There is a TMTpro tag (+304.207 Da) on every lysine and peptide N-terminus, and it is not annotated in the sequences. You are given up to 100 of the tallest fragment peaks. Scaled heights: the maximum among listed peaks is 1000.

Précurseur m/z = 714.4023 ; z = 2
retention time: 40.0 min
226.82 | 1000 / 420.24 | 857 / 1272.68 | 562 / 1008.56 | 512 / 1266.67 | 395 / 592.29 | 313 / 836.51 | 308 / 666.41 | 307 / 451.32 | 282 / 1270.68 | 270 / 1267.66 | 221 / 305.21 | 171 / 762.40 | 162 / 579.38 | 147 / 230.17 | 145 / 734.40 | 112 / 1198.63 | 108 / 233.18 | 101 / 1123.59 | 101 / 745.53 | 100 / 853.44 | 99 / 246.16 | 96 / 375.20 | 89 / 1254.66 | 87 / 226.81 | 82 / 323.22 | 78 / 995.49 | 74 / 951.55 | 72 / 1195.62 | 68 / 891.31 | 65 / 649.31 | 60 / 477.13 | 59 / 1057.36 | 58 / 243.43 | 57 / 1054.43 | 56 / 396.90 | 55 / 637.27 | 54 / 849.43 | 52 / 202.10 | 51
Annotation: 305.21 is cleaved tag, 420.24 is b1, 451.32 is y1, 579.38 is y2, 592.29 is b3, 649.31 is b4, 666.41 is y3, 734.40 is a5, 762.40 is b5, 836.51 is y5, 849.43 is b6, 951.55 is y6, 1008.56 is y7
Top candidate: N(+0.98)GDGISQK
Confidence: 0.70
Other candidates: N(+0.98)GDGLSQK, 0.25
The I/L forms fit the peaks equally well.
Measured neutral mass: 1426.790 Da

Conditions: Proteins were cut into peptides with trypsin. Instrument | Orbitrap Fusion Lumos.